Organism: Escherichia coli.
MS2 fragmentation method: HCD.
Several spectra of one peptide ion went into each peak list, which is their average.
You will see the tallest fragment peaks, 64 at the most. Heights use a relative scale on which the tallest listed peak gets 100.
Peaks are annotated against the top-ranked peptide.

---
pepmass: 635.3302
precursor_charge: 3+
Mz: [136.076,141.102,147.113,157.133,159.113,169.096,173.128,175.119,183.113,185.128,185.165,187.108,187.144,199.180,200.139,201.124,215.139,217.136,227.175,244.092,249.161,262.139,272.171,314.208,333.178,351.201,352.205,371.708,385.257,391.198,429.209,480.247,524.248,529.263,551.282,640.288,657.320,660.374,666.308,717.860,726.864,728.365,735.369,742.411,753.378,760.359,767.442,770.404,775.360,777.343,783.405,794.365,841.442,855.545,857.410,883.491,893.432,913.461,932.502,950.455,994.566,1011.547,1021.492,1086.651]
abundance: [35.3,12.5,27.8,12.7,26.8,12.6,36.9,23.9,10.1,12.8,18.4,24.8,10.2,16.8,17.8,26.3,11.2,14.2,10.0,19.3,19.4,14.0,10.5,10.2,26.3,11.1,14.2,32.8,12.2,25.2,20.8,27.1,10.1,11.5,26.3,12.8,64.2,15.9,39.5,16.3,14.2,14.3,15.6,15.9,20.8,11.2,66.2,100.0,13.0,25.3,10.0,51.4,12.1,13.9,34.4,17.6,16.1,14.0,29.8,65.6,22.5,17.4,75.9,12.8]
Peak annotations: [(147.113, "y1"), (262.139, "y2"), (333.178, "y3"), (480.247, "y4"), (551.282, "y5"), (666.308, "y6"), (794.365, "y7"), (893.432, "y8"), (950.455, "y9"), (1021.492, "y10"), (529.263, "b4"), (657.320, "b5"), (770.404, "b6"), (883.491, "b7"), (1011.547, "b9"), (777.343, "y7-NH3"), (640.288, "b5-NH3"), (753.378, "b6-NH3"), (201.124, "a2"), (742.411, "a6"), (157.133, "IA-CO internal"), (185.128, "IA internal"), (199.180, "LI-CO internal"), (227.175, "LI internal"), (244.092, "DQ internal"), (429.209, "K(cam)DQ internal")]
First choice: LDK(cam)DQLIAGVQDAFADK [very low, 30%]; or (cam)-LDKDQLIAGVQDAFADK [very low, 30%]; or LD(cam)KDQLIAGVQDAFADK [very low, 20%]; or LDKD(cam)QLIAGVQDAFADK [very low, 15%]
Localization is not certain.